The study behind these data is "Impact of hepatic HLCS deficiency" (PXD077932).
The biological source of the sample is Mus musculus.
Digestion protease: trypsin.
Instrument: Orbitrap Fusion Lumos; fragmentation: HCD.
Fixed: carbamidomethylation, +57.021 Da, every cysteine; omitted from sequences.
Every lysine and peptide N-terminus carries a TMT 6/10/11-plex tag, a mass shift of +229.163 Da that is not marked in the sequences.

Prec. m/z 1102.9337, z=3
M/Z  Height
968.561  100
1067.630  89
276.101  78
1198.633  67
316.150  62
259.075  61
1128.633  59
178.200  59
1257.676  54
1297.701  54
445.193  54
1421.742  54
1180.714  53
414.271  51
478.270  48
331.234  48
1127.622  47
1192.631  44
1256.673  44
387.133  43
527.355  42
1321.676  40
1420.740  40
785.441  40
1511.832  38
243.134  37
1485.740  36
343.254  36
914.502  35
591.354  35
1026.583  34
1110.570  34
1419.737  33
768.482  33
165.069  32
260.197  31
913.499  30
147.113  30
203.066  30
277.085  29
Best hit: IPLSQAEVIQEGSDVTLVAW[Dioxidation]GTQVHVIR
Probability correct: 0.35
Also possible: none
Measured neutral mass: 3305.779 Da
Peak annotations:
* 1198.63 = y10
* 1297.70 = y11
* 1511.83 = y13
* 343.25 = b1
* 768.48 = b5
* 968.56 = b7
* 1067.63 = b8
* 1180.71 = b9
* 1110.57 = y9-17
* 316.15 = int. DVT